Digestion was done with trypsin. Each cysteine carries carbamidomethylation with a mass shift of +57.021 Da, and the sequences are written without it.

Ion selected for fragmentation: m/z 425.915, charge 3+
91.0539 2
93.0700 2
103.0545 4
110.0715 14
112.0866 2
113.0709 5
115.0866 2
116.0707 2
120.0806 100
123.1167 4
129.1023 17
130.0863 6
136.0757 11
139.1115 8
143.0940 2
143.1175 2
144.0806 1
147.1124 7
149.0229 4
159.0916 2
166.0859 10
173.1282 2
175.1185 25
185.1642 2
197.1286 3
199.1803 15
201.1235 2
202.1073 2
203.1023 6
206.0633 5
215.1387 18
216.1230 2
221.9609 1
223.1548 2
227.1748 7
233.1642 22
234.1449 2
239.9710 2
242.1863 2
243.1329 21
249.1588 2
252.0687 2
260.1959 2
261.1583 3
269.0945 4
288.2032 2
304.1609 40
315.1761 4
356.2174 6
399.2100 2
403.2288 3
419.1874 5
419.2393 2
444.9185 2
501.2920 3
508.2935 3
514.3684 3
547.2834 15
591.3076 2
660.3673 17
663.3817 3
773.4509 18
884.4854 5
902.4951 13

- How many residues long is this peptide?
  10 residues long.

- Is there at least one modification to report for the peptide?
  None.

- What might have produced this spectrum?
  FILELLKDER [0.99]

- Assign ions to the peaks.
  120.0806 Imm-F; 304.1609 y2; 175.1185 y1; 233.1642 a2; 243.1329 int LE; 215.1387 int LE-CO; 773.4509 y6; 660.3673 y5; 199.1803 int IL-CO; 547.2834 y4; 902.4951 y7; 227.1748 int IL; 356.2174 int ILE; 419.1874 y3; 884.4854 y7-H2O; 261.1583 b2; 508.2935 y8^2; 112.0866 Imm-R-NH3; 242.1863 int LK

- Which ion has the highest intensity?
  m/z 120.0806 is labelled Imm-F, which refers to the immonium ion of phenylalanine.

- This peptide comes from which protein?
  Reticulocalbin-3 (A0A3Q0KJY8), residues 123 to 132.

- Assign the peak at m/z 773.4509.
  The m/z 773.4509 peak is y6, meaning the last 6 residues (LLKDER), charge 1+.

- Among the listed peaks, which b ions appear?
  b2.